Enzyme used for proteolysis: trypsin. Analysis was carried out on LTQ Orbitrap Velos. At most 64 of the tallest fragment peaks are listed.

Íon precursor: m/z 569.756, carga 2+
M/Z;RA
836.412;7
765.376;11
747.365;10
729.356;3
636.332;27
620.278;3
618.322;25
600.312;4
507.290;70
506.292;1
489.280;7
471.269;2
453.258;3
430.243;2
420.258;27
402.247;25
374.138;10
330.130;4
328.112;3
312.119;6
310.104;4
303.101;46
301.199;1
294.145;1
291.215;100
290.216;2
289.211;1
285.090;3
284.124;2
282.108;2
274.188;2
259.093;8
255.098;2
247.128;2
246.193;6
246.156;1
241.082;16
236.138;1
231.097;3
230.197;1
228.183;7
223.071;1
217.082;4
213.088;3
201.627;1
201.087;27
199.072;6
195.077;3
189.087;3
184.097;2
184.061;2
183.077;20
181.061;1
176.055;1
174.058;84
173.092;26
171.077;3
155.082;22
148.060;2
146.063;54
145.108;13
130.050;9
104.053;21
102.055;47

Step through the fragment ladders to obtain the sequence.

A precursor at m/z 569.756 with charge 2+ means a neutral mass of 1137.497 Da.

Beginning at water plus a proton (19.018), read the y ions from the C-terminus:
y1 291.215: +272.197 = K(+144.10)
y2 420.258: +129.043 = E
y3 507.290: +87.032 = S
y4 636.332: +129.042 = E
y5 765.376: +129.044 = E
y6 836.412: +71.036 = A
Spacing between the final y ion and MH+: 302.09 = a gap that this step does not resolve

The b series goes from the N-terminus, and its starting value is a proton (1.007):
b1 174.058: +173.051 = M with the terminal +42.01
b2 303.101: +129.043 = E
b3 374.138: +71.037 = A

The matching peptide is [Acetyl]-MEAEESEK[iTRAQ4plex]; 1137.498 Da is its calculated mass.

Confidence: 0.99
Peak assignments: y1 (291.215); y2 (420.258); y3 (507.290); y4 (636.332); y5 (765.376); y6 (836.412); b1 (174.058); b2 (303.101); b3 (374.138); y1-NH3 (274.188); y2-H2O (402.247); y3-H2O (489.280); y4-H2O (618.322); y5-H2O (747.365); b2-H2O (285.090); a1 (146.063); internal-EA-CO (173.092); internal-EA-H2O (183.077); internal-ES-CO (189.087); internal-ES-H2O (199.072); internal-EA (201.087); internal-ES (217.082); internal-EE-CO (231.097); internal-EE-H2O (241.082); internal-EE (259.093); internal-EAE-H2O (312.119); internal-EAE (330.130); immonium E (102.055); immonium M (104.053); tag ion (145.108)